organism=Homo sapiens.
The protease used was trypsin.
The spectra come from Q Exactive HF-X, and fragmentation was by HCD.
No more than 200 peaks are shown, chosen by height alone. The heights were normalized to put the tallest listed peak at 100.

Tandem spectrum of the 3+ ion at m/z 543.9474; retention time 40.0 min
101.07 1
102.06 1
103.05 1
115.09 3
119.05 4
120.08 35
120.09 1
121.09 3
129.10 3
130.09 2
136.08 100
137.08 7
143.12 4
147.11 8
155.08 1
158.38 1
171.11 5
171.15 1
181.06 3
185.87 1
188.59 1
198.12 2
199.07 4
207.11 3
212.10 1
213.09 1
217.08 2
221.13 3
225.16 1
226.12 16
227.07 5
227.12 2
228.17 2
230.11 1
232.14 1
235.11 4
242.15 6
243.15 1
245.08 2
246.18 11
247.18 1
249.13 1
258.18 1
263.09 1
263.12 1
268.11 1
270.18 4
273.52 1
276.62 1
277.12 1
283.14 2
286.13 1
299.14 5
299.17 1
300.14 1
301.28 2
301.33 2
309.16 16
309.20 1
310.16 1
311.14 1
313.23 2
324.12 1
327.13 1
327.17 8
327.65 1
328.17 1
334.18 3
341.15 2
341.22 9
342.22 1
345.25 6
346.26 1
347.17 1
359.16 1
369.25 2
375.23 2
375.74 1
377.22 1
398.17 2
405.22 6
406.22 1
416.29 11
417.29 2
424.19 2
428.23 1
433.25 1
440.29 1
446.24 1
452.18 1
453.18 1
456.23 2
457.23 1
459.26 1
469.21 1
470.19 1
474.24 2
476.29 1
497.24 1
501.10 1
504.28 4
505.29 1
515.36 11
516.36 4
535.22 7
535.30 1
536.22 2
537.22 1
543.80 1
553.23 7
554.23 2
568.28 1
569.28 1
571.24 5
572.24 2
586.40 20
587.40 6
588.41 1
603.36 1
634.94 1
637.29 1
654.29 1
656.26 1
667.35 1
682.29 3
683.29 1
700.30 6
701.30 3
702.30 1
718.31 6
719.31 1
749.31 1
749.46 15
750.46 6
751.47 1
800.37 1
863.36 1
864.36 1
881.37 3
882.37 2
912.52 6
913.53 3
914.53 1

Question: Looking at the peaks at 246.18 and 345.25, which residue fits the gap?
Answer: The interval measures 99.07 and matches valine (V), residue mass 99.07.

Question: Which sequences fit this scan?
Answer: EDPQTFYYAVAVVK 99%

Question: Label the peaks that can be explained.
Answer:
147.11 y1
246.18 y2
345.25 y3
416.29 y4
515.36 y5
258.18 y5++
586.40 y6
749.46 y7
375.23 y7++
912.52 y8
245.08 b2
470.19 b4
571.24 b5
718.31 b6
881.37 b7
129.10 y1-H2O
130.09 y1-NH3
228.17 y2-H2O
227.07 b2-H2O
324.12 b3-H2O
452.18 b4-H2O
553.23 b5-H2O
700.30 b6-H2O
863.36 b7-H2O
102.06 a1
217.08 a2
143.12 internal AV-CO
171.11 internal AV
198.12 internal PQ-CO
207.11 internal YA-CO
212.10 internal QT-H2O
213.09 internal DP
221.13 internal TF-CO
226.12 internal PQ
230.11 internal QT
235.11 internal YA
242.15 internal AVA
249.13 internal TF
270.18 internal VAV
283.14 internal FY-CO
299.14 internal YY-CO
309.16 internal PQT-H2O
311.14 internal FY
327.13 internal YY
327.17 internal PQT
334.18 internal YAV
341.22 internal AVAV
369.25 internal VAVV
398.17 internal YYA
405.22 internal YAVA
474.24 internal PQTF
497.24 internal YYAV
800.37 internal PQTFYY
101.07 Q immonium
120.08 F immonium
136.08 Y immonium
121.09 F immonium 13C
137.08 Y immonium 13C
227.12 internal PQ 13C
247.18 y2 13C
300.14 internal YY-CO 13C
310.16 internal PQT-H2O 13C
328.17 internal PQT 13C
342.22 internal AVAV 13C
346.26 y3 13C
375.74 y7++ 13C
406.22 internal YAVA 13C
417.29 y4 13C
516.36 y5 13C
554.23 b5-H2O 13C
572.24 b5 13C
587.40 y6 13C
588.41 y6 13C2
701.30 b6-H2O 13C
702.30 b6-H2O 13C2
719.31 b6 13C
750.46 y7 13C
751.47 y7 13C2
864.36 b7-H2O 13C
882.37 b7 13C
913.53 y8 13C
914.53 y8 13C2

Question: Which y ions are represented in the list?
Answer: y1, y2, y3, y4, y5, y6, y7 and y8.

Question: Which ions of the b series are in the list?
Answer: b2, b4, b5, b6 and b7.

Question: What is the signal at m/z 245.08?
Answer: m/z 245.08 is identified as b2, representing the first 2 residues (ED), charge 1+.

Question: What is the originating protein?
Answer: Serotransferrin (TF, P02787), residues 108 to 121.